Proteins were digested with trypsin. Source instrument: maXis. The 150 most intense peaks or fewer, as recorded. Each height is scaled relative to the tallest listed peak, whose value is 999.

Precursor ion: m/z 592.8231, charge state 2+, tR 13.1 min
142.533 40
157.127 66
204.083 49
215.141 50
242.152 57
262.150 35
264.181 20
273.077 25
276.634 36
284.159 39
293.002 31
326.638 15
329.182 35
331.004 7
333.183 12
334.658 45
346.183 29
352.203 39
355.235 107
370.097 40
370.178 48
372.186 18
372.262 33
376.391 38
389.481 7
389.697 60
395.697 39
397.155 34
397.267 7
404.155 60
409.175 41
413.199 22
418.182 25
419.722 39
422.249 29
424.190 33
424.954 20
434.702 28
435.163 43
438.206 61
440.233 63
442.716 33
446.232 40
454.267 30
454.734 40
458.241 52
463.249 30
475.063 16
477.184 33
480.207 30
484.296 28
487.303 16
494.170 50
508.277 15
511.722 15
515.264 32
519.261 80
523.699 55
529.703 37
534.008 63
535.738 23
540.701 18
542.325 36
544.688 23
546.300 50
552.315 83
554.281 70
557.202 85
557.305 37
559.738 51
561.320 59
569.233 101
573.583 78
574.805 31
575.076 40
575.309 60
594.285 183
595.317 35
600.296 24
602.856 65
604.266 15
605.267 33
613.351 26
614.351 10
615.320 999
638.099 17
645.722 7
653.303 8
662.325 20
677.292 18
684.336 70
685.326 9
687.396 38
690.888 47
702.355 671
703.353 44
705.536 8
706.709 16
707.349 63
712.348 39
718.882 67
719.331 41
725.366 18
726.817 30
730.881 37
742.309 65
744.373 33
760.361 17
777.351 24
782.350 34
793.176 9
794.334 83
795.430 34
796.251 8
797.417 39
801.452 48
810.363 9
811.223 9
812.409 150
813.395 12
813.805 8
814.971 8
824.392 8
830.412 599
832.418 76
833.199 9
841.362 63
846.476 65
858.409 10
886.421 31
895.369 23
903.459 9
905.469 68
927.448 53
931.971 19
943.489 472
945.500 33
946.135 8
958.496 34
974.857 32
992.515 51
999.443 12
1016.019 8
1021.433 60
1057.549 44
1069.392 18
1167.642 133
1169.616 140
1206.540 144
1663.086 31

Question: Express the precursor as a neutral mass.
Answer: (m/z − 1.00728) × 2 = 1183.632 Da.

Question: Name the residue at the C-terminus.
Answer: Arginine, i.e. R.

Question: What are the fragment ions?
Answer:
242.15 → b2
262.15 → y2
329.18 → internal IQS
355.24 → b3
463.25 → y9-H2O 2+
552.32 → b5-H2O
615.32 → y6
684.34 → y7-H2O
685.33 → y7-NH3
702.36 → y7
703.35 → y7 isotope
795.43 → b8
812.41 → y8-H2O
813.40 → y8-NH3
830.41 → y8
905.47 → b9-H2O
943.49 → y9
992.52 → b10-H2O

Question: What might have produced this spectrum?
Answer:
  LQIQSPAGQSR (0.99)

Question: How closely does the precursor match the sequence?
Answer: The m/z should be 592.8227 in theory, so the error is +0.6 ppm.